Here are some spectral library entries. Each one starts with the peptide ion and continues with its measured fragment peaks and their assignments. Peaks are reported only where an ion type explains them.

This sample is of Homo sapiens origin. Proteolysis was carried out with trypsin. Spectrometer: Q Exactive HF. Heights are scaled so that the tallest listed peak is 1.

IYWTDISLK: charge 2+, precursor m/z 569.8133
84.082 0.29 "immonium K-NH3"
86.097 0.96 "immonium L/I"
129.103 0.38 "y1-H2O"
130.087 0.23 "y1-NH3"
136.076 1.00 "immonium Y"
147.113 0.17 "y1"
159.092 0.35 "immonium W"
173.129 0.10 "internal IS-CO"
183.113 0.04 "internal IS-H2O"
201.123 0.11 "internal IS"
242.186 0.03 "y2-H2O"
249.160 0.24 "a2"
260.197 0.07 "y2"
347.230 0.15 "y3"
385.149 0.03 "internal WTD-H2O"
403.161 0.05 "internal WTD"
460.312 0.08 "y4"
Assignment confidence: 95%

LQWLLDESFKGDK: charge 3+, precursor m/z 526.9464
120.081 1.00 "immonium F"
129.103 0.87 "y1-H2O"
130.087 0.40 "y1-NH3"
147.113 0.27 "y1"
159.092 0.65 "immonium W"
225.124 0.18 "b2-NH3"
242.150 0.31 "b2"
319.162 0.27 "y3"
358.161 0.08 "internal LDE"
447.257 0.19 "y4"
594.327 0.09 "y5"
681.359 0.21 "y6"
810.399 0.24 "y7"
925.427 0.35 "y8"
1038.506 0.33 "y9"
1151.594 0.10 "y10"
Assignment confidence: 99%

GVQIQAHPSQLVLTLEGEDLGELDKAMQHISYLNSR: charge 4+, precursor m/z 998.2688
285.156 0.25 "b3"
376.194 0.14 "y3"
489.279 0.17 "y4"
579.325 0.23 "b6-H2O"
580.316 0.38 "b11^2"
629.849 0.19 "b12^2"
652.342 0.16 "y5"
724.379 0.28 "y12^2"
734.397 0.42 "b7"
739.374 1.00 "y6"
838.437 0.20 "y14^2"
852.458 0.44 "y7"
931.465 0.46 "y16^2"
988.009 0.44 "y17^2"
989.514 0.65 "y8"
1045.521 0.27 "y18^2"
1046.535 0.48 "b10"
1110.044 0.14 "y19^2"
1117.576 0.33 "y9"
1138.555 0.68 "y20^2"
1159.627 0.61 "b11"
1194.075 0.18 "y21-H2O^2"
1194.574 0.29 "y21-H2O^2 iso1"
1203.076 0.48 "y21^2"
1248.616 0.47 "y10"
1258.693 0.62 "b12"
1259.618 0.17 "y22^2"
1260.119 0.30 "y22^2 iso1"
1310.143 0.25 "y23^2"
1310.644 0.51 "y23^2 iso1"
1319.653 0.51 "y11"
1366.684 0.15 "y24^2"
1371.780 0.26 "b13"
1447.749 0.33 "y12"
1454.811 0.14 "b14-H2O"
1562.780 0.22 "y13"
1675.853 0.16 "y14"
Assignment confidence: 99%